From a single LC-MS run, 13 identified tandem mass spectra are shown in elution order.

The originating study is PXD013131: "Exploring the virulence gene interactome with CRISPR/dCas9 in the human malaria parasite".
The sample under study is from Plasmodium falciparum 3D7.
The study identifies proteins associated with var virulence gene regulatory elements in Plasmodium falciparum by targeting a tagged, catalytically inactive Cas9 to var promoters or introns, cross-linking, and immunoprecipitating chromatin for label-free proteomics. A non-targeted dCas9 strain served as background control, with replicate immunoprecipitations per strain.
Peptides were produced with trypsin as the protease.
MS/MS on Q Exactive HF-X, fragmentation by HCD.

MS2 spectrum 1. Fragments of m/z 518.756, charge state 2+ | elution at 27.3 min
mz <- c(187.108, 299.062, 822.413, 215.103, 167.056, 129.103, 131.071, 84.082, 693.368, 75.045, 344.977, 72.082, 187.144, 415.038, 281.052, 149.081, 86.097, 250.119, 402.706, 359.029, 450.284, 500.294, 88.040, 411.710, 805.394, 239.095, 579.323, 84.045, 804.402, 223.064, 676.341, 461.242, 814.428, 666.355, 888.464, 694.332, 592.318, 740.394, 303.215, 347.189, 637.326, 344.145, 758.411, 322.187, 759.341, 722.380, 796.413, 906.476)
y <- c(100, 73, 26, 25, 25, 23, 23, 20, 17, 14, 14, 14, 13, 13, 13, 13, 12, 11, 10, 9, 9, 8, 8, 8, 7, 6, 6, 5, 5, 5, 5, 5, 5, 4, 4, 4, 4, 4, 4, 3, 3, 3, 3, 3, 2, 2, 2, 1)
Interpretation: DVENEFRK (0.99)
Bond coverage: 6 of 7
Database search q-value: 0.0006
Peaks accounted for: [(72.082, "Imm-V"), (84.045, "Imm-E-H2O"), (84.082, "Imm-K-NH3"), (88.040, "a1"), (129.103, "y1-H2O"), (187.108, "a2"), (215.103, "b2"), (303.215, "y2"), (344.145, "b3"), (347.189, "y5++"), (402.706, "y6-H2O++"), (411.710, "y6++"), (450.284, "y3"), (461.242, "y7++"), (579.323, "y4"), (676.341, "y5-NH3"), (693.368, "y5"), (804.402, "y6-H2O"), (805.394, "y6-NH3"), (822.413, "y6")]

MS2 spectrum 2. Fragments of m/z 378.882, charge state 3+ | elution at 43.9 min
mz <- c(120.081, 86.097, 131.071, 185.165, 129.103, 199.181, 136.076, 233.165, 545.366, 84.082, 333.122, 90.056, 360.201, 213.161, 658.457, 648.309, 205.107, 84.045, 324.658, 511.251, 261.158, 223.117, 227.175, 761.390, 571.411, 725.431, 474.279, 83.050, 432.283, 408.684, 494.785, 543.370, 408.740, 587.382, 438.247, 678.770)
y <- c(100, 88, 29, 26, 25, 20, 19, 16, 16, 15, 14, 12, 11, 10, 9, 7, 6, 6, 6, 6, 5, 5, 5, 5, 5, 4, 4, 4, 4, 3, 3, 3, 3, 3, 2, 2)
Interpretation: FLLLHSYNK (0.98)
Bond coverage: 4 of 8
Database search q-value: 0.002
Peaks accounted for: [(84.082, "Imm-K-NH3"), (86.097, "Imm-L/I"), (120.081, "Imm-F"), (129.103, "y1-H2O"), (136.076, "Imm-Y"), (199.181, "int. LL-CO"), (227.175, "int. LL"), (233.165, "a2"), (261.158, "b2"), (324.658, "y5++"), (511.251, "y4"), (648.309, "y5"), (761.390, "y6")]

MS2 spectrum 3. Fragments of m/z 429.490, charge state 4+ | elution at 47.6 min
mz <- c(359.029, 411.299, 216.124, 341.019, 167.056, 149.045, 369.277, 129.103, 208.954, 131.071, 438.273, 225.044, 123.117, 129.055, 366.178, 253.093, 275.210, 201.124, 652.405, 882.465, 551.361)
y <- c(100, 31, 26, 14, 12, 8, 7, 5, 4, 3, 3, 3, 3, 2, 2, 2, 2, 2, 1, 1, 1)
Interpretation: ILHDIQLDDTIYKK (0.90)
Bond coverage: 5 of 13
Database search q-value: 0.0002
Peaks accounted for: [(129.103, "y1-H2O"), (275.210, "y2"), (438.273, "y3"), (551.361, "y4"), (652.405, "y5"), (882.465, "y7")]

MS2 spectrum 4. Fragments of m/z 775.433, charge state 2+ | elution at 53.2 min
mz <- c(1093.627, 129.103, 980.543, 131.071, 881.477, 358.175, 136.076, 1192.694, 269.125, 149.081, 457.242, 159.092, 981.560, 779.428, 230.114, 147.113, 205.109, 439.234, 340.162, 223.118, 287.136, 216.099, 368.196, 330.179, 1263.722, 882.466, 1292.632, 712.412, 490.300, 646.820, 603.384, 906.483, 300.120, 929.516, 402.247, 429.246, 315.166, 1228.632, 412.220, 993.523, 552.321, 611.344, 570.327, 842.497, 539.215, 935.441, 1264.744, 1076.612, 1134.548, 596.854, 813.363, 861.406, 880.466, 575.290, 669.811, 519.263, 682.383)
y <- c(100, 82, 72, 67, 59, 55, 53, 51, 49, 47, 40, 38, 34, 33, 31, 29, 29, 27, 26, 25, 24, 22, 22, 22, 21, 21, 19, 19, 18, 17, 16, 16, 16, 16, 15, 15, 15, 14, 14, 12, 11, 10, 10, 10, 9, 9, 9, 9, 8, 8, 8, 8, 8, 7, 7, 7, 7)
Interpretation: GASAAVIVYDITNKK (0.99)
Bond coverage: 9 of 14
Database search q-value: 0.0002
Peaks accounted for: [(129.103, "y1-H2O"), (136.076, "Imm-Y"), (147.113, "y1"), (216.099, "b3"), (230.114, "int. ASA"), (269.125, "b4-H2O"), (287.136, "b4"), (330.179, "a5"), (340.162, "b5-H2O"), (358.175, "b5"), (429.246, "a6"), (439.234, "b6-H2O"), (457.242, "b6"), (490.300, "y4"), (552.321, "b7-H2O"), (570.327, "b7"), (596.854, "y10++"), (603.384, "y5"), (881.477, "y7"), (980.543, "y8"), (1076.612, "y9-NH3"), (1093.627, "y9"), (1192.694, "y10")]

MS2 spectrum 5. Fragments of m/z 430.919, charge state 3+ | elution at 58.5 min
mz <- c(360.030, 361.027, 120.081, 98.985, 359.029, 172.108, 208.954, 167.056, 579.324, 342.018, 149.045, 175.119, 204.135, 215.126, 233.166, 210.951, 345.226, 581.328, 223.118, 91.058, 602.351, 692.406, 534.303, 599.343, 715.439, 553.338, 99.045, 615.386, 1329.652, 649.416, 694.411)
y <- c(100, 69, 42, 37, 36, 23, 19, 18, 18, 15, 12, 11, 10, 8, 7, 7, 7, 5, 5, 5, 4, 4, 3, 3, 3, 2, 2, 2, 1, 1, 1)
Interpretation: EKDLILFSAVR (0.90)
Bond coverage: 4 of 10
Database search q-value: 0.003
Peaks accounted for: [(120.081, "Imm-F"), (175.119, "y1"), (345.226, "y3"), (579.324, "y5"), (581.328, "b5-H2O"), (599.343, "b5"), (692.406, "y6"), (694.411, "b6-H2O")]

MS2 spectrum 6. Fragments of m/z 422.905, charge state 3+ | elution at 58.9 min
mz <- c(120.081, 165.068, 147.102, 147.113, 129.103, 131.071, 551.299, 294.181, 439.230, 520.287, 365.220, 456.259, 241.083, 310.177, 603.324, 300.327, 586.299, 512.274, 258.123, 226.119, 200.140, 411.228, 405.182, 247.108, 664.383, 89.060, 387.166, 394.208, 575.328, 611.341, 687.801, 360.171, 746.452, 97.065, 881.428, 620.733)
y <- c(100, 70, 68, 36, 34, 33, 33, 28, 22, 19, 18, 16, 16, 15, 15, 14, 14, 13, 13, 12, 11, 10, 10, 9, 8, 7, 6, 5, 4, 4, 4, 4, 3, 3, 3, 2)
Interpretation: KVNNFLWAFK (0.99)
Bond coverage: 6 of 9
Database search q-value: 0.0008
Peaks accounted for: [(120.081, "Imm-F"), (129.103, "y1-H2O"), (147.113, "y1"), (258.123, "int. WA"), (294.181, "y2"), (365.220, "y3"), (439.230, "b4-NH3"), (456.259, "b4"), (551.299, "y4"), (575.328, "a5"), (586.299, "b5-NH3"), (603.324, "b5"), (664.383, "y5")]

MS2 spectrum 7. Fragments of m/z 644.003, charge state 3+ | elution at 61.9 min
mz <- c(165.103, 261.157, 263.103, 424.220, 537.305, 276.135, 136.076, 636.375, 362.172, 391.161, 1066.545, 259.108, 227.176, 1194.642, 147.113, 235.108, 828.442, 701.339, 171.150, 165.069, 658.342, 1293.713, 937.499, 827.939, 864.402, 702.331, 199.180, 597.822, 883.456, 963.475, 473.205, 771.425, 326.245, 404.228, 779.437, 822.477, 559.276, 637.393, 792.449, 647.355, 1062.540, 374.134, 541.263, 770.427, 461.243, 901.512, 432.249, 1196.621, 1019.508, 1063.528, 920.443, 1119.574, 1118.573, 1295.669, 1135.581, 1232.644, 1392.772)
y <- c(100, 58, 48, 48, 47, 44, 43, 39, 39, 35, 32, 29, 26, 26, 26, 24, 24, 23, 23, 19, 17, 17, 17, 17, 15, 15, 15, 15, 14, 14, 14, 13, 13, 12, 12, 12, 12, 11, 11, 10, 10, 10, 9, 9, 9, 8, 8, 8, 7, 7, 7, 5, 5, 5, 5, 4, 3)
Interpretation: FQDFVVKEDSVVLYNK (0.99)
Bond coverage: 13 of 15
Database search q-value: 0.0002
Peaks accounted for: [(136.076, "Imm-Y"), (147.113, "y1"), (235.108, "int. DF-CO"), (259.108, "b2-NH3"), (261.157, "y2"), (263.103, "int. DF"), (276.135, "b2"), (362.172, "int. DFV"), (374.134, "b3-NH3"), (391.161, "b3"), (424.220, "y3"), (461.243, "int. DFVV"), (537.305, "y4"), (597.822, "y10++"), (636.375, "y5"), (647.355, "y11++"), (770.427, "y13++"), (822.477, "y7"), (827.939, "y14++"), (828.442, "y14++ isotope"), (883.456, "b15-H2O++"), (937.499, "y8"), (1066.545, "y9"), (1194.642, "y10"), (1293.713, "y11"), (1392.772, "y12")]

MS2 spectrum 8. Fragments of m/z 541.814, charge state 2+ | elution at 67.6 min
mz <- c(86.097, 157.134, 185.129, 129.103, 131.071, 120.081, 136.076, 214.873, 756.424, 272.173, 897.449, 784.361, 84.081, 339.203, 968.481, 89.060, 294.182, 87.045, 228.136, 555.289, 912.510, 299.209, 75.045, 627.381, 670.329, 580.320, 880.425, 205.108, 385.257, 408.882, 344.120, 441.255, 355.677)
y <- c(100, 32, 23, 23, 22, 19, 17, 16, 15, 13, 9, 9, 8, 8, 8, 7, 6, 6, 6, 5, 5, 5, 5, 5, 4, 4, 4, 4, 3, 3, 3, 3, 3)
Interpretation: GLGVEELIPR (0.99)
Bond coverage: 6 of 9
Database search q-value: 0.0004
Peaks accounted for: [(86.097, "Imm-L/I"), (228.136, "b3"), (272.173, "y2"), (385.257, "y3"), (627.381, "y5"), (756.424, "y6"), (912.510, "y8")]

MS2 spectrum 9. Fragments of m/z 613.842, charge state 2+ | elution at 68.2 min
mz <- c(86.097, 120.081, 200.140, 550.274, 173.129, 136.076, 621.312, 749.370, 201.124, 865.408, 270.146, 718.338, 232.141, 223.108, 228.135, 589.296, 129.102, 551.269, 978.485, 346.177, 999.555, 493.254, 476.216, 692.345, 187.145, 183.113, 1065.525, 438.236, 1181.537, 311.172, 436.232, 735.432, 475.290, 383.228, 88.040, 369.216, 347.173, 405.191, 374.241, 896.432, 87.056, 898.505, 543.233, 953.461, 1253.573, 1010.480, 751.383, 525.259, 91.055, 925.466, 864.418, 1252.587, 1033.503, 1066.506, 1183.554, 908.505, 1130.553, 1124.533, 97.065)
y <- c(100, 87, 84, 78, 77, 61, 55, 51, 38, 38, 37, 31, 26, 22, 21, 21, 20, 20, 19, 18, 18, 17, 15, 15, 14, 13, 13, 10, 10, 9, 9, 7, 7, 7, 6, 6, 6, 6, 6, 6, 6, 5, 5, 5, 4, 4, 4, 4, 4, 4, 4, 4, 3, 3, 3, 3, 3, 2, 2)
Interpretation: NITYLFTINK (0.98)
Bond coverage: 4 of 9
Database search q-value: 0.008
Peaks accounted for: [(86.097, "Imm-L/I"), (87.056, "a1"), (120.081, "Imm-F"), (129.102, "y1-H2O"), (136.076, "Imm-Y"), (200.140, "a2"), (228.135, "b2"), (311.172, "b3-H2O"), (374.241, "y3"), (475.290, "y4"), (898.505, "y7"), (999.555, "y8")]
Probable second peptide in the scan: SISISVAGGGGGFGAAGGFGGR, 3+, precursor 613.64. Ions: b2 201.124, y2 232.141, y4 436.232, y5 493.254, y6 550.274, y7 621.312, y8 692.345, y9 749.370, y11 953.461, y12 1010.480, y14 1124.533, y16 1252.587

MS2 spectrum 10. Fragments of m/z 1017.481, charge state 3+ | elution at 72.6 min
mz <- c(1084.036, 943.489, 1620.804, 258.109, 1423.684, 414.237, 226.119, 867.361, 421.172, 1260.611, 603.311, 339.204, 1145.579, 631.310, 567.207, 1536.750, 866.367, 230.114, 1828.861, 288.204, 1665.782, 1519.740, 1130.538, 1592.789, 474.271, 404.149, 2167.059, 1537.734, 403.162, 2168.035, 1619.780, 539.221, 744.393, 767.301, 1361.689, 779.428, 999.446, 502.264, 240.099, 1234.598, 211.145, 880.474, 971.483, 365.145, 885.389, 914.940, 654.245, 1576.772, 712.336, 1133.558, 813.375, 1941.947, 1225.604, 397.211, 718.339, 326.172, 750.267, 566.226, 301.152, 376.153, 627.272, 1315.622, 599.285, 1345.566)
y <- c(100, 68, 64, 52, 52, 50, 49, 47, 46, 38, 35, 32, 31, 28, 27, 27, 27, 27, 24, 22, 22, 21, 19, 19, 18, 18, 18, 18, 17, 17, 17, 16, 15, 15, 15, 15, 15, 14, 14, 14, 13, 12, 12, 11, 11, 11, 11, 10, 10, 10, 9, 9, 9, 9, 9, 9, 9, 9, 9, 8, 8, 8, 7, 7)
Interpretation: QEYYSNVPQIYEIYDTTPKDEGELR (0.99)
Bond coverage: 16 of 24
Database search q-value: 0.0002
Peaks accounted for: [(226.119, "int. PQ"), (230.114, "a2"), (240.099, "b2-H2O"), (258.109, "b2"), (288.204, "y2"), (301.152, "int. SNV"), (339.204, "int. PQI"), (365.145, "int. YSN"), (403.162, "b3-H2O"), (404.149, "b3-NH3"), (421.172, "b3"), (474.271, "y4"), (502.264, "int. PQIY"), (566.226, "b4-H2O"), (567.207, "b4-NH3"), (603.311, "y5"), (631.310, "int. PQIYE"), (654.245, "b5-NH3"), (712.336, "y12++"), (718.339, "y6"), (744.393, "int. PQIYEI"), (767.301, "b6-H2O"), (866.367, "b7-H2O"), (867.361, "b7-NH3"), (914.940, "y15++"), (943.489, "y8"), (971.483, "y16++"), (1084.036, "y18++"), (1133.558, "y19++"), (1145.579, "y10"), (1225.604, "y21-NH3++"), (1260.611, "y11"), (1315.622, "y22++"), (1423.684, "y12"), (1519.740, "y13-NH3"), (1536.750, "y13"), (1665.782, "y14"), (1828.861, "y15"), (1941.947, "y16"), (2167.059, "y18")]

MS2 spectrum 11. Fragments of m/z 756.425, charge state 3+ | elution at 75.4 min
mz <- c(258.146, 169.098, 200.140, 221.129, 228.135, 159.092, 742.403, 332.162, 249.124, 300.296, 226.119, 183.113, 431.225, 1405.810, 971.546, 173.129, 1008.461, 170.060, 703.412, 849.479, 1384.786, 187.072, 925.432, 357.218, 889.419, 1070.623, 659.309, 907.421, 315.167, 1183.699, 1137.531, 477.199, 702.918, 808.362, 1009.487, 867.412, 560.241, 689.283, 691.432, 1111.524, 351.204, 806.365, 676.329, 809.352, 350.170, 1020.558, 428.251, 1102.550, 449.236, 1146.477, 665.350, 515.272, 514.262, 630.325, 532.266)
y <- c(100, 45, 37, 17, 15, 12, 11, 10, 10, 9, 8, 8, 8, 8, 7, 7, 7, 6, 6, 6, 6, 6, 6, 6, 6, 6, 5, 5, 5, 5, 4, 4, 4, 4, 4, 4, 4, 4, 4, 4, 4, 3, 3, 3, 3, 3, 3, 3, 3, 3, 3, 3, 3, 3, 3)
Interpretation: NIGEGVLSLSNIVTKPIEGAQK (0.90)
Bond coverage: 8 of 21
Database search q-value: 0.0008
Peaks accounted for: [(187.072, "int. GE"), (200.140, "a2"), (228.135, "b2"), (258.146, "y2-NH3"), (428.251, "int. LSNI"), (514.262, "y5-H2O"), (532.266, "y5"), (665.350, "b7-H2O"), (742.403, "y7"), (849.479, "y16++"), (971.546, "y9"), (1020.558, "y20++"), (1070.623, "y10"), (1183.699, "y11"), (1384.786, "y13")]

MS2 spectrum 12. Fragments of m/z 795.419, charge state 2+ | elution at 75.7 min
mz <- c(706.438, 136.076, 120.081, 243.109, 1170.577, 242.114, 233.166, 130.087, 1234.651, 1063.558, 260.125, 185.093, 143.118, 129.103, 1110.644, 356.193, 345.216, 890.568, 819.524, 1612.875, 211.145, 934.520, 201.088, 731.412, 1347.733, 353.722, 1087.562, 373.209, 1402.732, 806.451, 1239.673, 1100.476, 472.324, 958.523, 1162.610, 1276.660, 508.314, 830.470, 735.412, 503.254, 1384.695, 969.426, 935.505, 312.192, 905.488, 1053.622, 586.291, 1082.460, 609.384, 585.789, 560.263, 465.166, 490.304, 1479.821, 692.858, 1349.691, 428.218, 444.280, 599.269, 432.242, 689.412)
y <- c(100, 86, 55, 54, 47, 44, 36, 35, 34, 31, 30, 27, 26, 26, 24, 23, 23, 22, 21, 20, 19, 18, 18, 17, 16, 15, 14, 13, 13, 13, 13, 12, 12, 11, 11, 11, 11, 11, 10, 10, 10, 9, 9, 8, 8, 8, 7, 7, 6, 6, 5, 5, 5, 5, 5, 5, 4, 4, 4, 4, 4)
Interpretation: NQIFEQVSENLLR (0.99)
Bond coverage: 6 of 12
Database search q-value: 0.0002
Peaks accounted for: [(120.081, "Imm-F"), (243.109, "b2"), (356.193, "b3"), (503.254, "b4"), (731.412, "y6"), (830.470, "y7"), (958.523, "y8"), (1087.562, "y9"), (1234.651, "y10"), (1347.733, "y11")]

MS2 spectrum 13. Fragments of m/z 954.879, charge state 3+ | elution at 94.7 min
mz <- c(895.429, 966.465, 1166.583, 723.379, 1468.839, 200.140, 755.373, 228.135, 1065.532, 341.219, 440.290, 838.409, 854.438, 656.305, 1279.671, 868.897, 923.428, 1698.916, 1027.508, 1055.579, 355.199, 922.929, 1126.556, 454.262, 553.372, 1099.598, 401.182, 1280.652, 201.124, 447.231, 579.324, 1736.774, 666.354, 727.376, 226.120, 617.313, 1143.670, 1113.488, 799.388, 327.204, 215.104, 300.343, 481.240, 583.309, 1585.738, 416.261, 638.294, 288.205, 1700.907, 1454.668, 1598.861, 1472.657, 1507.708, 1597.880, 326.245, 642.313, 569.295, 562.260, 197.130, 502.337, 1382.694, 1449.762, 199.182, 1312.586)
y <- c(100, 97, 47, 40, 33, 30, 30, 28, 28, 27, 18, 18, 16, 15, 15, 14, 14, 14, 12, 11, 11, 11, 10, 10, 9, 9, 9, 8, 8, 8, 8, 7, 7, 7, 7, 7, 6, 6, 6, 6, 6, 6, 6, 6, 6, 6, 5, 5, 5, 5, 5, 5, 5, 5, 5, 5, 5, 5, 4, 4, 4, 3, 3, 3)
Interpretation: NIIVLLSPQSVTEPLDTANEIINLKK (0.90)
Bond coverage: 10 of 25
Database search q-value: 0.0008
Peaks accounted for: [(200.140, "a2"), (228.135, "b2"), (326.245, "int. IIV"), (341.219, "b3"), (440.290, "b4"), (502.337, "y4"), (553.372, "b5"), (642.313, "int. PQSVTE"), (1055.579, "y19++"), (1143.670, "y10"), (1468.839, "y13"), (1597.880, "y14"), (1698.916, "y15")]